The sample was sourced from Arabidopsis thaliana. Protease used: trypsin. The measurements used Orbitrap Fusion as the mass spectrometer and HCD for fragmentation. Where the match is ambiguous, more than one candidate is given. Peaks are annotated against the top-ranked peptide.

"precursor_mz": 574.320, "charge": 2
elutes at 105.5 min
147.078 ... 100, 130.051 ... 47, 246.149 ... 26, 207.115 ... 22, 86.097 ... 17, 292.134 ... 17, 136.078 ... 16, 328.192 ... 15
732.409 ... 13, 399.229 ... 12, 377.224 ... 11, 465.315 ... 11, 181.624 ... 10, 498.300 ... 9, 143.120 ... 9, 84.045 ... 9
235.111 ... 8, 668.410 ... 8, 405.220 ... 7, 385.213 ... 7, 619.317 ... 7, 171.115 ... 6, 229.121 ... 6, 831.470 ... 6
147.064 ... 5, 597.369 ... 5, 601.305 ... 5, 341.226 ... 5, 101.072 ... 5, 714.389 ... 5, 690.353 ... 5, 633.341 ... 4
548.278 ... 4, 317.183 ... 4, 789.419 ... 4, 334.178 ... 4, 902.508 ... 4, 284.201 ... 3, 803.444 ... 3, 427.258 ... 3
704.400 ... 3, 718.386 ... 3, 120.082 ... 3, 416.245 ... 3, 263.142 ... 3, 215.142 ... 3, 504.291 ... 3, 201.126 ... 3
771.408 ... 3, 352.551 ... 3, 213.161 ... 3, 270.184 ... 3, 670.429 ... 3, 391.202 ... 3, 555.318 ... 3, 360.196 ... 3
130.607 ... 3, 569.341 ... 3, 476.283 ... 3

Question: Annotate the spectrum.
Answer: y1 (147.078), y1-NH3 (130.051), y2 (246.149), a2 (207.115), imm. L/I (86.097), b3 (292.134), imm. Y (136.078), int. IVD (328.192), b7 (732.409), y4-NH3 (399.229), a4 (377.224), int. GI-CO (143.120), imm. Q-NH3 (84.045), b2 (235.111), b4 (405.220), int. GIVD (385.213), b6 (619.317), int. GI (171.115), y2-NH3 (229.121), b8 (831.470), b6-H2O (601.305), imm. Q (101.072), b7-H2O (714.389), y3 (317.183), int. YGI (334.178), b9 (902.508), int. LVA (284.201), int. VDLV (427.258), b5 (504.291), int. IV (213.161), int. GIV (270.184)

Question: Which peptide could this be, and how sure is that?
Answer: {"AYGIVDLVAVQ": "near certain, 99%"}

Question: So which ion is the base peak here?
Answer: m/z 147.078 is due to y1, that is, the last residue (Q), charge 1+.